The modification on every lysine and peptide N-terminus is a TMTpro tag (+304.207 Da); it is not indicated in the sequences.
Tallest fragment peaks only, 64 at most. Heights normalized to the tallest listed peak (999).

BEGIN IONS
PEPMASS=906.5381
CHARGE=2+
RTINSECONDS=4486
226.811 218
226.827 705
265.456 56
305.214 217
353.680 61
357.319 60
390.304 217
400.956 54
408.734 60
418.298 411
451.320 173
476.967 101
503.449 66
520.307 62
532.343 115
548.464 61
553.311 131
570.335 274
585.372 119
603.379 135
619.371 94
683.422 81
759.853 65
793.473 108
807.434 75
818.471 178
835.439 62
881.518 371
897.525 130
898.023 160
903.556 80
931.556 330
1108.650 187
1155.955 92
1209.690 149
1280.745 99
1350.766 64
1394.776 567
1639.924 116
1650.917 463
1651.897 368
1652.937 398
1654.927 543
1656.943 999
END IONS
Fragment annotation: y5+ 570.335; y6+ 683.422; y8+ 881.518; y11+ 1108.650; y12+ 1209.690; y13+ 1280.745; y14+ 1394.776; b1+ 418.298; b2+ 532.343; b3+ 603.379; b6+ 818.471; b7+ 931.556; y5-NH3+ 553.311; b3-H2O+ 585.372; a1+ 390.304; a7+ 903.556; p-H2O++ 897.525; p-NH3++ 898.023; intact tag 305.214
Best candidate: INATGGLPTIPINAR, near certain
PTMs: only the fixed ones
Elemental formula: C74[13C]7H139N21[15N]2O23
Calculated mass: 1811.0590 Da
Explained intensity: 44%
Backbone bonds with an ion: 8 of 14
Precursor neutral mass: 1811.062 Da

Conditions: Peptides were produced with trypsin as the protease. MS/MS acquired on Orbitrap Fusion Lumos.